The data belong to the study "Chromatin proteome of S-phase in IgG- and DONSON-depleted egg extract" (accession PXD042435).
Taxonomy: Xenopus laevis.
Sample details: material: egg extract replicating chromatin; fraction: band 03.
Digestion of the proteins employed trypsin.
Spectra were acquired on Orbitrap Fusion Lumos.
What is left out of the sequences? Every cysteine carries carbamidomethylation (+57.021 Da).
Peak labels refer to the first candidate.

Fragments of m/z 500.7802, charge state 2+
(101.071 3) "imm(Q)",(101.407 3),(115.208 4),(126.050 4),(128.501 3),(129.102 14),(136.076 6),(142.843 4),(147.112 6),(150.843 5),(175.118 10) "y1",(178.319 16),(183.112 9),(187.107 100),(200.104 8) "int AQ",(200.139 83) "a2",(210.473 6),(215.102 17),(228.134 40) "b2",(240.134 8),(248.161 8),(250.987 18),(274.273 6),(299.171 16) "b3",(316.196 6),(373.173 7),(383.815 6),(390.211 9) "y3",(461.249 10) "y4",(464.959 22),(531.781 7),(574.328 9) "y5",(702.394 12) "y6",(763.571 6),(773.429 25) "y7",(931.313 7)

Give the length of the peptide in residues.
Peptide length = 9 residues.

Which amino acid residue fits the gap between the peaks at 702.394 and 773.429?
The peaks are 71.035 apart, matching alanine (A) with residue mass 71.037.

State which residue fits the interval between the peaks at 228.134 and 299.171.
Measured gap 71.037 versus residue mass 71.037: a match to alanine (A).

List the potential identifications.
NLAQLASQR (confidence 0.99)

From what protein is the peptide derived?
Calcineurin-binding protein cabin-1 (cabin1.L, A0A1L8I0F0), residues 95 to 103 (other genes whose proteins hold it: 1).

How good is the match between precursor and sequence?
From the calculated m/z, 500.7803, an error of -0.3 ppm follows.

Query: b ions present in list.
b2 and b3.